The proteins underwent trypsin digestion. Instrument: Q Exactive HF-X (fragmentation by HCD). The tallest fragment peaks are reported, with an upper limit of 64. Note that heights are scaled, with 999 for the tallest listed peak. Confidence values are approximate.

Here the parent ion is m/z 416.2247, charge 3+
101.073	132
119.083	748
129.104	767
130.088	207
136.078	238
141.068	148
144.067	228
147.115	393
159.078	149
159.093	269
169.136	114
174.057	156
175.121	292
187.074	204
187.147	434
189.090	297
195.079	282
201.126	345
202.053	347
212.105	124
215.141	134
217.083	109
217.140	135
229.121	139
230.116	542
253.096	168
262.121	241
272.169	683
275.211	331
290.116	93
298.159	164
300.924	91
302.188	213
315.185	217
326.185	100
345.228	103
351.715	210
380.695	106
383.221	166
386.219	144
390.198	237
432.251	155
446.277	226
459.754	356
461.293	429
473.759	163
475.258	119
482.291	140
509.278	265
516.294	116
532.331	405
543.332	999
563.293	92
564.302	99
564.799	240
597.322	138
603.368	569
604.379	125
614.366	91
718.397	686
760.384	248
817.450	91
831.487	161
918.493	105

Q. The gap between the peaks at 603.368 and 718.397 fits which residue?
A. With a residue mass of 115.027, aspartate (D) matches the gap of 115.029.

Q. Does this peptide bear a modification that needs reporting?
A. No, none to report.

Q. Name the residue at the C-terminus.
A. Lysine (K)

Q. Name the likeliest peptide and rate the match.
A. TQADIDAAWKK
Estimated confidence: 99%

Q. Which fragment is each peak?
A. 101.073 [imm Q]; 129.104 [y_1-H2O]; 130.088 [y_1-NH3]; 147.115 [y_1]; 159.093 [imm W]; 212.105 [b_2-H2O]; 230.116 [b_2]; 275.211 [y_2]; 302.188 [y_5²⁺]; 461.293 [y_3]; 473.759 [y_8²⁺]; 509.278 [y_9²⁺]; 532.331 [y_4]; 564.302 [y_10-H2O²⁺]; 564.799 [y_10-NH3²⁺]; 603.368 [y_5]; 718.397 [y_6]; 831.487 [y_7]

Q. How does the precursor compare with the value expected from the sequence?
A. m/z (calc) = 416.2191; error = +13.6 ppm.

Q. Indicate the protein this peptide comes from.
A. 2-oxoisovalerate dehydrogenase subunit alpha (KII88_07220, A0AB35G166, Leuconostoc gelidum), residues 294 to 304; the same sequence is also encoded elsewhere (other genes: 1).

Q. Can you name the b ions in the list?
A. b2.

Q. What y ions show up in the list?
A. y1, y2, y3, y4, y5, y6, y7, y8 and y9.